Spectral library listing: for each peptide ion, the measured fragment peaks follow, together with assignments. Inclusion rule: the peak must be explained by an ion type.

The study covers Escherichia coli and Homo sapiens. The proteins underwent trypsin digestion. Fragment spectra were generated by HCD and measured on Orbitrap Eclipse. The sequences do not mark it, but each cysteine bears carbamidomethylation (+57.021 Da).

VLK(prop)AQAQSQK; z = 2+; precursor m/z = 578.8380
84.081 26 K-17 immonium
86.096 13 L/I immonium
129.102 28 y1-18
130.086 11 y1-17
147.113 25 y1
185.165 57 a2
213.160 21 b2
362.204 24 y3
384.225 9 internal-K(prop)AQ
397.281 39 b3
472.762 32 y8^2
490.262 12 y4
529.303 11 y9^2
561.299 30 y5
672.334 14 y6-17
689.358 37 y6
760.395 100 y7
944.515 69 y8
Probability correct: 0.90

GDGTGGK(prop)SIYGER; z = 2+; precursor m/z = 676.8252
136.076 20 Y immonium
173.055 11 b2
175.119 41 y1
230.077 11 b3
299.171 11 internal-GGK(prop)
361.183 40 y3
524.247 53 y4
581.798 10 y11-18^2
611.277 8 b7-18
637.331 31 y5
667.817 11 precursor-18^2
724.363 93 y6
908.487 22 y7
965.506 50 y8
1022.526 100 y9
Probability correct: 0.90